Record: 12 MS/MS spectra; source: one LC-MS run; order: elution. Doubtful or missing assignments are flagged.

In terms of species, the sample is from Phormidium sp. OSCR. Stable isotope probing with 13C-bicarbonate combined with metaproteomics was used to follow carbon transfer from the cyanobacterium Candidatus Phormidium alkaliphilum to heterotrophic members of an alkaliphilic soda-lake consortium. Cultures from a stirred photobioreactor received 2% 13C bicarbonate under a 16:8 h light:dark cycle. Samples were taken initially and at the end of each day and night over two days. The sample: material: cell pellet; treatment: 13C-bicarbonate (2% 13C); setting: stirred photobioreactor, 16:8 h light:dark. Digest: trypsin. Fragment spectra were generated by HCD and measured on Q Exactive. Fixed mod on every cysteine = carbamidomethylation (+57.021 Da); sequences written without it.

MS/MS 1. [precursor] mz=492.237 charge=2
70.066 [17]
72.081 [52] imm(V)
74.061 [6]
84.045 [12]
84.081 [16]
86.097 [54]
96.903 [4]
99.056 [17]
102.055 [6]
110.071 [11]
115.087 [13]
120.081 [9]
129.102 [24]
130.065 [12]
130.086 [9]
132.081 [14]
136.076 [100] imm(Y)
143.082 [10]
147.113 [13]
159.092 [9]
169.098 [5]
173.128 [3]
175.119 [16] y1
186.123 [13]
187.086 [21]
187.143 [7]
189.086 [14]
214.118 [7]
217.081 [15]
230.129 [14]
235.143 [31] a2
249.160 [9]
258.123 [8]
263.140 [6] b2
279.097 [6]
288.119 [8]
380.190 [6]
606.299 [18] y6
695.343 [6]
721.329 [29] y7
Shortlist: {"VYDGSMVGR": 0.85}

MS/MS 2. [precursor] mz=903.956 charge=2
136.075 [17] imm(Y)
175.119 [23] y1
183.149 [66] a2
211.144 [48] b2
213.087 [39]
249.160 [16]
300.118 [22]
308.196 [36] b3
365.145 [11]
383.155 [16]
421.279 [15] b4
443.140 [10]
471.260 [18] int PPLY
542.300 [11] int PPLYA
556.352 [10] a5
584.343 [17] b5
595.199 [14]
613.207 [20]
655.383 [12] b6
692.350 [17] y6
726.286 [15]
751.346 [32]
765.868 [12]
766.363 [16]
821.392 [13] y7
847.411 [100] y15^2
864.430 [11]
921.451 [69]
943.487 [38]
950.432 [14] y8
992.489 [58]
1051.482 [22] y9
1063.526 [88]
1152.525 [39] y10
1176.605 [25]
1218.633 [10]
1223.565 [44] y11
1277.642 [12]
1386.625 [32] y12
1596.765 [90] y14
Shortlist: {"LPPLYATTEEGANFQR": 0.99}

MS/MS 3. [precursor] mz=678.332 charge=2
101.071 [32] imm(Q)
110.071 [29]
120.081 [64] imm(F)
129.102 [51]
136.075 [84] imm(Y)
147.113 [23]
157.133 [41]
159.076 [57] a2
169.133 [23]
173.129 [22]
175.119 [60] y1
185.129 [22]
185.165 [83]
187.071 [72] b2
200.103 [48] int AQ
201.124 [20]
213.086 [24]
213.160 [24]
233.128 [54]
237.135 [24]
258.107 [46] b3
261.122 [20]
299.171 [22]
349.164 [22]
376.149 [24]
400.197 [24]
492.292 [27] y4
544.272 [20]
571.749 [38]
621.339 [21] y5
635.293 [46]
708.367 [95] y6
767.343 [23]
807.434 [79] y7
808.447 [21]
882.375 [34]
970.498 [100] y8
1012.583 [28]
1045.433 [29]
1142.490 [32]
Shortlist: {"DAAQYVSEGFLR": 0.99}

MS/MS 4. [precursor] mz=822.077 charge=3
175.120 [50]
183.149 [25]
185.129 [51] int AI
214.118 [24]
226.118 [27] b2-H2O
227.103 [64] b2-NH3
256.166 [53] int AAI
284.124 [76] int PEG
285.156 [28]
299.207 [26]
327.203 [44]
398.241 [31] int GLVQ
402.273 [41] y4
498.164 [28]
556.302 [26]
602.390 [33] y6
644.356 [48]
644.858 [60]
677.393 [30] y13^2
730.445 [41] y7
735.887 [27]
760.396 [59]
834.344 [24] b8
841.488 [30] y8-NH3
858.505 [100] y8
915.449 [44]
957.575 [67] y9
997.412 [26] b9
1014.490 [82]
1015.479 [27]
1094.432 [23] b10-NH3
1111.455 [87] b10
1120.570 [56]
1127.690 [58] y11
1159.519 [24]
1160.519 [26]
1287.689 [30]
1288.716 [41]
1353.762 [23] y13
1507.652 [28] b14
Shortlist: {"KDETGSESYNPEGLVQQTVAAIK": 0.90}

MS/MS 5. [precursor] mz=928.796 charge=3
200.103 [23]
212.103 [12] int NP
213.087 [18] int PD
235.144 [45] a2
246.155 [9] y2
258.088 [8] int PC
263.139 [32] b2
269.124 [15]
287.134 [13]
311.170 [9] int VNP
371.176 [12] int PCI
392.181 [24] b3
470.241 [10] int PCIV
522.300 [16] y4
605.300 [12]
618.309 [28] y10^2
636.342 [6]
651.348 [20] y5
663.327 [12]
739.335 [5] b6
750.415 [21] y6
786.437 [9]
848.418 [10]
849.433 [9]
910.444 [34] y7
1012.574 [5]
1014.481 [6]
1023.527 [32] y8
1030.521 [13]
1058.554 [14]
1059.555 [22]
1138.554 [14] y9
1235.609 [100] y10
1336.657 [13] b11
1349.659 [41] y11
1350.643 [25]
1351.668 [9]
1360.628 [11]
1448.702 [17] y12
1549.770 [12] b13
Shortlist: {"VYEIM[Oxidation]SKPCIVVNPDLCVEYIAR": 0.99}

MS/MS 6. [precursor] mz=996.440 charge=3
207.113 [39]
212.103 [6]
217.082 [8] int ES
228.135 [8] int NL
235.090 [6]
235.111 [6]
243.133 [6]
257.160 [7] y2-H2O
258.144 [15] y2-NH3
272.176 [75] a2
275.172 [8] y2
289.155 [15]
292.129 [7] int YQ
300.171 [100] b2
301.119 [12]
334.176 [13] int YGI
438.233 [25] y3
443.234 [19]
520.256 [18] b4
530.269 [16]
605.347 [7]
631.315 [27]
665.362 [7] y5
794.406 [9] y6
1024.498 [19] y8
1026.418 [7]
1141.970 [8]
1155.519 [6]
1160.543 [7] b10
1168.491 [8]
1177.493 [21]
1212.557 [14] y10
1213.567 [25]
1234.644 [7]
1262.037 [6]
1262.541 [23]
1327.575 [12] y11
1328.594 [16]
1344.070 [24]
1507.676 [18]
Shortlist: {"IWYGIATSH[Oxidation]DFESHDGMTEENLYQK": 0.70, "IWYGIATSHDFESH[Oxidation]DGMTEENLYQK": 0.15}

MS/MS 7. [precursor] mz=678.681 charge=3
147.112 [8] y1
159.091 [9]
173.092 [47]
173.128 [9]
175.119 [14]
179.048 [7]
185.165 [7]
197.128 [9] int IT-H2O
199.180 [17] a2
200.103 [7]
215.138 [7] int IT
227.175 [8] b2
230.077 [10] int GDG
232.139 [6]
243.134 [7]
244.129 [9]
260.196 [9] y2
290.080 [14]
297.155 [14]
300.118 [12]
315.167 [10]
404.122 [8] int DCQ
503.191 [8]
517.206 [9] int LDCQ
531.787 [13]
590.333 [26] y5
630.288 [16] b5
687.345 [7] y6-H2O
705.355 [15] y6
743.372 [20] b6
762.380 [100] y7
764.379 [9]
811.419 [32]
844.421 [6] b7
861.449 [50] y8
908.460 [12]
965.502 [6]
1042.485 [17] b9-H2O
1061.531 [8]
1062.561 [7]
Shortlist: {"LLDCQITESLVGDGCILK": 0.99}

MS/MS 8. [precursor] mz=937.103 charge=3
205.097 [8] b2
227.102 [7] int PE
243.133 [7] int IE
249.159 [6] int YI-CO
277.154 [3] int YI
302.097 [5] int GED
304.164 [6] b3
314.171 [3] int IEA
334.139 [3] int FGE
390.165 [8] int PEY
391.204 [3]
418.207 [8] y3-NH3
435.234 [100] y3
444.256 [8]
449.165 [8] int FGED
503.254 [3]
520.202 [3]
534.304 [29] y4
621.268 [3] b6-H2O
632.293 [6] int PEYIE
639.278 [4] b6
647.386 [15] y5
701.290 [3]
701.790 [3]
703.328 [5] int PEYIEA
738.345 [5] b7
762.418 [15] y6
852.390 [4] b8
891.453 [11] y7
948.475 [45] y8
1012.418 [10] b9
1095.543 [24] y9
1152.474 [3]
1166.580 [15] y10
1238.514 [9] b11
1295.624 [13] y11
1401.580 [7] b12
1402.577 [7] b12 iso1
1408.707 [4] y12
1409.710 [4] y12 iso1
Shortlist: {"GFVSTM[Oxidation]VNCPEYIEAFGEDIVPYR": 0.99}

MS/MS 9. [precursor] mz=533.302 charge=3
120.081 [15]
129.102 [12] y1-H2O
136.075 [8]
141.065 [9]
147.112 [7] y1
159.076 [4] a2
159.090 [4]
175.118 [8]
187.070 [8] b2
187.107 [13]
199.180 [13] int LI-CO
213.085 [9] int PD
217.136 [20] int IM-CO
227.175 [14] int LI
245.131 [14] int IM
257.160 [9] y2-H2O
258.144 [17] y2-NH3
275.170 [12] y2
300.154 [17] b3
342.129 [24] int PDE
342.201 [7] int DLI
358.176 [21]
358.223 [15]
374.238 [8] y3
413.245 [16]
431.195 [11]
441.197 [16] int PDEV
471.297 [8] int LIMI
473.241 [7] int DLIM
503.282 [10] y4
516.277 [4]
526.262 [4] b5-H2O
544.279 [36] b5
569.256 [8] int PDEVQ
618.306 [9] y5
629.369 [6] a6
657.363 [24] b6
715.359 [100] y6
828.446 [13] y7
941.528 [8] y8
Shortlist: {"ADLIMILLPDEVQK": 0.99}

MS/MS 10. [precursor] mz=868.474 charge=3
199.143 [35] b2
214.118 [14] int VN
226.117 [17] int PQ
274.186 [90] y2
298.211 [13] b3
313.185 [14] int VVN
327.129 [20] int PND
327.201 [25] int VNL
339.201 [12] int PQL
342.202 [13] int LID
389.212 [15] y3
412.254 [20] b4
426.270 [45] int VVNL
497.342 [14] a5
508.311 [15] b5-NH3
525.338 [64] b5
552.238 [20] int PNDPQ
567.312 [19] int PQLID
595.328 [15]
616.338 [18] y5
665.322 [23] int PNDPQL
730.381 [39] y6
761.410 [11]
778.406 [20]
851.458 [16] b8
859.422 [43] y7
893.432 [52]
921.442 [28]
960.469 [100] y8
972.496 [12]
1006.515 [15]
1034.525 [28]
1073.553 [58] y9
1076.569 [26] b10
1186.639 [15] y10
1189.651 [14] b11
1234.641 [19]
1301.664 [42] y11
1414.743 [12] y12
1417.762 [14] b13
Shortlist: {"VVVNLPNDPQLIDILTENNLDVR": 0.99}

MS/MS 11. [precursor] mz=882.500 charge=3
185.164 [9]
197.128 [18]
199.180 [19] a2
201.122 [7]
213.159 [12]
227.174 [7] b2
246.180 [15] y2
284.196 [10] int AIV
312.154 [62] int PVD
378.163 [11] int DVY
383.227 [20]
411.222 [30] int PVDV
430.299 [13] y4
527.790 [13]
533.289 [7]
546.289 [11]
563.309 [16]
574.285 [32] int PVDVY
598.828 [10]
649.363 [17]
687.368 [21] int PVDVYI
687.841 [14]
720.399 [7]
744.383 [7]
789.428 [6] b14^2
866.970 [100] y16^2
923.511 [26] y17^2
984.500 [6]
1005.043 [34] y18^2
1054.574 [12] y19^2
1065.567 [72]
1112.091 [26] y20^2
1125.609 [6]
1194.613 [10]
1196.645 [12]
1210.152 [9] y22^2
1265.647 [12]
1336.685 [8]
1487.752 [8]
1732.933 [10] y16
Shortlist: {"LIPVDVYIPGCPPRPEAIIDAIVK": 0.90}

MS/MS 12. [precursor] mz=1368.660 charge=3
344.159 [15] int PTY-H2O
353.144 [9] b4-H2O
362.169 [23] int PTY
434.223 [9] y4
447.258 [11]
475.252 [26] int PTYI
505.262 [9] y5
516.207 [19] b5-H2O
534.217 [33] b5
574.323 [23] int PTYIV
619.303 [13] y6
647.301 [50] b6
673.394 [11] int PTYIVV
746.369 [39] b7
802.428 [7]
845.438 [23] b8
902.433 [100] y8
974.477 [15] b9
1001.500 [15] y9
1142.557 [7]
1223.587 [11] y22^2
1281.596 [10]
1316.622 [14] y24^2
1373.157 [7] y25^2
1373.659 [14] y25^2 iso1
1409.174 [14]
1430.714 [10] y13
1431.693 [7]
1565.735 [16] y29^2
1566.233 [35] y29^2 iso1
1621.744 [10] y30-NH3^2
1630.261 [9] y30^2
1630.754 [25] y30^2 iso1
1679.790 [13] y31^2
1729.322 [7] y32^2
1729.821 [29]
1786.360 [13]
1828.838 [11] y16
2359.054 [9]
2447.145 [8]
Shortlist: {"GDPTYIVVEGEQAIADYGLNAVCTHLGCVVPWNASAEK": 0.90}